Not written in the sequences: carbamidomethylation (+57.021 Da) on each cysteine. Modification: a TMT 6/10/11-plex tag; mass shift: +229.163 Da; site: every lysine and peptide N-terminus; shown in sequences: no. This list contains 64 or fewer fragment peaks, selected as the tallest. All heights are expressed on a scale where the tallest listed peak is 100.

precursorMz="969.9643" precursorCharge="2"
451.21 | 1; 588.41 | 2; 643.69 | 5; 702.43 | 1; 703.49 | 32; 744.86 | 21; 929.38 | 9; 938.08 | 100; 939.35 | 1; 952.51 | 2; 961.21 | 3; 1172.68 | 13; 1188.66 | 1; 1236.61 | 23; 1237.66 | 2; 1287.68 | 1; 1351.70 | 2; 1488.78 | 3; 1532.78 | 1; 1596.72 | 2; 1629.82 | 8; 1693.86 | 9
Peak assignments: 952.51 -> y9, 1236.61 -> y12 +GIN, 1351.70 -> y13 +N[Deamidated], 1596.72 -> y15 +NM, 588.41 -> b3 +INM, 703.49 -> b4 +N[Deamidated], 1188.66 -> b9, 1693.86 -> b14, 961.21 -> precursor-H2O(2+), 1237.66 -> y12 isotope
Match: INMN[Deamidated]GINNSSGM[Oxidation]VDAR
Posterior probability: 80%
Not ruled out: INMNGIN[Deamidated]NSSGM[Oxidation]VDAR, probability 5%
Taxon: Homo sapiens; Precursor neutral mass: 1937.914 Da

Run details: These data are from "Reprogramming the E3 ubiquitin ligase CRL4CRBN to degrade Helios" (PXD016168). Organism: Homo sapiens. Conditions of this sample: run type: fraction series; strain: Jurkat; material: cells; health: T-cell acute lymphoblastic leukemia cell line; time: 4 hours; tmt channels: vehicle (DMSO) x3, ALV1 1 µM, ALV2 1 µM; fraction: 14. Cleavage enzyme: trypsin. The peptide ions were fragmented by CID; the mass spectrometer was Orbitrap Fusion Lumos. Fragment masses are of low resolution, good to about 0.5 m/z.